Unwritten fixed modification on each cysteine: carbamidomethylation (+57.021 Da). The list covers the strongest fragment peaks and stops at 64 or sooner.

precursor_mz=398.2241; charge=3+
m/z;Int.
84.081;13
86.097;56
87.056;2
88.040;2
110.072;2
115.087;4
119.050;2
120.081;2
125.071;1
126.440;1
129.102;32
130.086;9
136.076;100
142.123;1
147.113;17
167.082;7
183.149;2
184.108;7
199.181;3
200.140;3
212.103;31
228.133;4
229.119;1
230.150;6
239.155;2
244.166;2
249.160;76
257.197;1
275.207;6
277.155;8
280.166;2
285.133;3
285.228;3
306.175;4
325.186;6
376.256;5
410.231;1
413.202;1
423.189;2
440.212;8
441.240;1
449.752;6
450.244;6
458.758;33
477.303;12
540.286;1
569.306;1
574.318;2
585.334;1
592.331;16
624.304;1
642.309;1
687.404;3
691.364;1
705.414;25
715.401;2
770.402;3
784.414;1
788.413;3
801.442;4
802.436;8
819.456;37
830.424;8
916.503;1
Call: LYPNLDTTKK, 0.99
Mods: none
Chemical formula: C54H89N13O17
Theoretical neutral mass: 1191.6499 Da
Precursor mass error: +0.4 ppm
Explained intensity: 90%
Protein: Uncharacterized protein (SMACR_08610, A0A8S8ZIB3)
Protein's organism: Sordaria macrospora
Residues the ladder does not order: none
Labelled peaks:
Imm-K-17	84.081
Imm-L/I	86.097
Imm-N	87.056
Imm-D	88.040
y1-18	129.102
y1-17	130.086
Imm-Y	136.076
y1	147.113
PN-28 internal	184.108
NL-28 internal	200.140
PN internal	212.103
NL internal	228.133
LD internal	229.119
y4-18(2+)	230.150
y4(2+)	239.155
a2	249.160
y2-18	257.197
y2	275.207
b2	277.155
y8(3+)	306.175
PNL internal	325.186
y3	376.256
y7(2+)	410.231
PNLD internal	440.212
y8-18(2+)	449.752
y8-17(2+)	450.244
y8(2+)	458.758
y4	477.303
y9(2+)	540.286
y5-18	574.318
y5	592.331
PNLDTT internal	642.309
y6-18	687.404
y6	705.414
y7-18	801.442
y7-17	802.436
y7	819.456
y8	916.503

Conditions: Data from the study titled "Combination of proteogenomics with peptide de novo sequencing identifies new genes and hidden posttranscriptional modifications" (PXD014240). Organism(s): Sordaria macrospora. Digestion protease: trypsin.